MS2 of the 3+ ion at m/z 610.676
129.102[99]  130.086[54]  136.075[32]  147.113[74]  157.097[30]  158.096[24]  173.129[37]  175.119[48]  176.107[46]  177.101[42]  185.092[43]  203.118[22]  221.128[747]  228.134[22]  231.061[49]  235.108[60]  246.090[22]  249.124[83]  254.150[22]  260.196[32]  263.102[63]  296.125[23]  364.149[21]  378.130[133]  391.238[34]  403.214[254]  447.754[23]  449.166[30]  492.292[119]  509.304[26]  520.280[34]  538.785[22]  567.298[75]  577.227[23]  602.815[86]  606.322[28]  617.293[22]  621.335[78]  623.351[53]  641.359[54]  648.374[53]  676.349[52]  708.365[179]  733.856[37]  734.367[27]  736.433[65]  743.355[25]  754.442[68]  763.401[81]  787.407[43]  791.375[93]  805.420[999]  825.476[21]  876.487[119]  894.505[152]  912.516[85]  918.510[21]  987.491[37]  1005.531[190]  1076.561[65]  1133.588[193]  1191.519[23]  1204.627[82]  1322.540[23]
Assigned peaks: {"y1": 175.119, "y4": 492.292, "y5": 621.335, "y6": 708.365, "y7": 805.420, "y7(2+)": 403.214, "y8": 918.510, "y9": 1005.531, "y10": 1076.561, "y10(2+)": 538.785, "b6": 641.359, "b7": 754.442, "b8": 825.476, "b9": 912.516, "y1-NH3": 158.096, "y7-H2O": 787.407, "b5-H2O": 509.304, "b6-H2O": 623.351, "b7-H2O": 736.433, "b9-H2O": 894.505, "b9-H2O(2+)": 447.754, "int. PS-CO": 157.097, "int. PS": 185.092, "int. NI": 228.134}
Candidate: EGLKVNIASIPSEGLFR (50%); else EGLKVNIASIPSEGIFR (50%)
Observed mass: 1829.006 Da
Apparently also in the isolation window: TFDDFAGAEIDKEMLK (3+), giving y1 147.113, b2 249.124, y2 260.196, b3 364.149, y3 391.238, y4 520.280, y5 648.374, y6 763.401, y7 876.487, y10 1133.588, y11 1204.627

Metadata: The sample was obtained from Maribacter sp. MAR_2009_72. The study asks how particle-associated Maribacter strains degrade laminarin without a canonical polysaccharide utilization locus. Maribacter sp. MAR_2009_72 was grown on limiting casamino acids alone or with added laminarin, glucose or galactose, in triplicate cultures, and whole-cell proteomes were compared. Sample conditions: strain: MAR_2009_72 (DSM 29384); material: cells; medium: HaHa_100V with 0.3 g/L casamino acids; treatment: galactose; dose: 2 g/L; time: harvest at OD600 0.25. The enzyme used for digestion was trypsin. Acquisition: HCD on Q Exactive HF.